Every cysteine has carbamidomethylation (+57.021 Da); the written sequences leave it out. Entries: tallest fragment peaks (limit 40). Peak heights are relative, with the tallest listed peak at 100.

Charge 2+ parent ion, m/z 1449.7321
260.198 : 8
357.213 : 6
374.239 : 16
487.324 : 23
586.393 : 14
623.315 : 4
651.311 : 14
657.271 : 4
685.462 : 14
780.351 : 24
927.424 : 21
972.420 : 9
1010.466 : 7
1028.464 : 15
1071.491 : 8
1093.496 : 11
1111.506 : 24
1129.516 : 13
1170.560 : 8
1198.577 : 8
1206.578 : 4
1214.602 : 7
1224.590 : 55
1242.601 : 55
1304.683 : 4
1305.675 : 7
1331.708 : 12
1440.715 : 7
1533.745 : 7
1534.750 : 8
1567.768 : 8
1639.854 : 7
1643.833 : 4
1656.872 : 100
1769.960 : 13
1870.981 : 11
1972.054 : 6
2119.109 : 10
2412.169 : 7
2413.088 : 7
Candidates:
* IEGVDHEFTTIPEVSEDVTDVVLNLK (strong)
Mods: none
Formula: C128H204N30O46
Backbone bonds with an ion: 12 of 25
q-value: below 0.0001
Source protein: DNA-directed RNA polymerase subunit alpha (rpoA, Q1D748)
Residues: 68-93
Measured neutral mass: 2897.450 Da
Residues whose order the peaks leave open: I1-H6, P12-V14, S15-D20, L25-K26
Fragment matches:
mz,ion
260.198,y2
374.239,y3
487.324,y4
586.393,y5
685.462,y6
1331.708,y12
1656.872,y15
1769.960,y16
1972.054,y18
2119.109,y19
651.311,b6
780.351,b7
927.424,b8
1028.464,b9
1129.516,b10
1242.601,b11
1567.768,b14
2412.169,b22
1206.578,b22++
357.213,y3-NH3
1639.854,y15-NH3
1010.466,b9-H2O
1111.506,b10-H2O
1224.590,b11-H2O
623.315,a6
1214.602,a11
657.271,int(PEVSED)

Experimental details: The sample was sourced from Myxococcus xanthus DK 1622. Recorded for this sample: strain: DK1622 derivative. Digestion of the proteins employed trypsin. Acquisition was done on Q Exactive.